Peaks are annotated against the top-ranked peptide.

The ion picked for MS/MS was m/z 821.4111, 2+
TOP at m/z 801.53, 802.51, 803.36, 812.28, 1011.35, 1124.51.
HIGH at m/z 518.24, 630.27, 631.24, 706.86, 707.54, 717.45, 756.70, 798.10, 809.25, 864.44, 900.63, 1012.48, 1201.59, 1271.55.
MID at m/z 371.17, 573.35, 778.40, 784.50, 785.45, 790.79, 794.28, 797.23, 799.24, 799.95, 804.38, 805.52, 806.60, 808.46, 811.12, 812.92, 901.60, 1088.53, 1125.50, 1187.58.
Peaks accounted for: 573.35 -> y6, 630.27 -> y7 +G, 717.45 -> y8 +S, 864.44 -> y9 +F, 1011.35 -> y10 +F, 1124.51 -> y11 +I, 1271.55 -> y12 +F, 371.17 -> b3 +C(cam)PL, 518.24 -> b4 +F, 778.40 -> b6 +IF, 812.28 -> precursor-18^2, 1125.50 -> y11 iso1
Candidate sequences: {"C(cam)PLFIFFSGPQGSGK": "near certain"}
Mods: carbamidomethylation on C1
Error: +3.4 ppm
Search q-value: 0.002
From protein: Probable ATP-dependent kinase TDA10 (TDA10, P42938)
Protein's organism: Saccharomyces cerevisiae
Precursor neutral mass: 1640.808 Da
Order taken from the database: C1-L3, P10-K15

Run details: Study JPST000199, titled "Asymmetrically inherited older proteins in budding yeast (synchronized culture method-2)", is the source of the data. In terms of species, the sample is from Saccharomyces cerevisiae. Recorded for this sample: run type: fraction series; material: mother cells; time: one synchronized cell cycle from virgin G1 cells; fraction: 20. Digestion was done with trypsin. The data come from LTQ Orbitrap. Fragment masses are of low resolution, good to about 0.5 m/z.